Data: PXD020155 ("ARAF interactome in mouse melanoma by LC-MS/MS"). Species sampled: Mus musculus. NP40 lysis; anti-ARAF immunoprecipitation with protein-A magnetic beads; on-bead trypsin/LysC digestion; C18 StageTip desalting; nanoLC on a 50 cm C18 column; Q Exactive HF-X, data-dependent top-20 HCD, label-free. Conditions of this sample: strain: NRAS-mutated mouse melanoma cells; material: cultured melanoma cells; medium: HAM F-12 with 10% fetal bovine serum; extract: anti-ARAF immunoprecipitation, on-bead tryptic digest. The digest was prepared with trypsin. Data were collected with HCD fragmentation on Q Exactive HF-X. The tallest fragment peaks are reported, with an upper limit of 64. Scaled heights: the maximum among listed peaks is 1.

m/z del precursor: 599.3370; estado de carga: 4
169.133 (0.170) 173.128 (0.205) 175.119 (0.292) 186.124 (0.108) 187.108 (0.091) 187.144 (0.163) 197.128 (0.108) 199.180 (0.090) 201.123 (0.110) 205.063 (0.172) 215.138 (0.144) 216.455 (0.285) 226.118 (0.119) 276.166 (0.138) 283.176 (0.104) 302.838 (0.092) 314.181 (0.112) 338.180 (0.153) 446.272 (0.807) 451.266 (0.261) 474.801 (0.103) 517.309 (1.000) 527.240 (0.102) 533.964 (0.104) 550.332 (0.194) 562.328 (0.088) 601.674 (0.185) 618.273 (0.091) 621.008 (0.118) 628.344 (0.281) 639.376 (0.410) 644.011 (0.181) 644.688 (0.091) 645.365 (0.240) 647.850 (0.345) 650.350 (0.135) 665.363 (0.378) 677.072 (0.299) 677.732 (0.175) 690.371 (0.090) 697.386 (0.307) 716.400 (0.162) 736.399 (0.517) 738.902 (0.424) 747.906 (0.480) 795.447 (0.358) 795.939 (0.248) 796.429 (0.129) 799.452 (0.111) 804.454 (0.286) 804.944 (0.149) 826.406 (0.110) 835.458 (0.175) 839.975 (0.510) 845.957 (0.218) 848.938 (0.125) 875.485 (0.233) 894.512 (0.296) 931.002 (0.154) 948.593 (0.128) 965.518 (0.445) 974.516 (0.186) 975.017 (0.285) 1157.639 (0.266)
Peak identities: 517.309 [y5]; 446.272 [y4]; 839.975 [b15++]; 747.906 [b13++]; 738.902 [b13-H2O++]; 795.447 [b14-H2O++]; 647.850 [b11++]; 697.386 [b12++]; 175.119 [y1]; 804.454 [b14++]; 628.344 [y6-NH3]; 1157.639 [b10]; 451.266 [int(LHVT)]; 795.939 [b14-NH3++]; 645.365 [y6]; 875.485 [b16++]; 173.128 [a2]; 187.144 [int(TI-CO)]; 716.400 [y7]; 931.002 [b17-NH3++]; 338.180 [int(HVT)]; 215.138 [int(TI)]; 276.166 [y2]; 650.350 [b18+++]; 314.181 [y6-H2O++]; 201.123 [b2]; 186.124 [y3-H2O++]; 197.128 [int(TI-H2O)]
Ranked matches:
1. SLM[Oxidation]NRAELLLHVTIAAQAGLTR (high)
Modifications: oxidation on M3; Formula: C103H180N32O31S; Cleavages seen: 12 of 21; Source protein: HECT domain E3 ubiquitin protein ligase 4 (Hectd4, E9Q2E4); Position in protein: 1474-1495; Taxon: Mus musculus; Order not fixed by the main ion series: S1-L2, M3-L10, G19-L20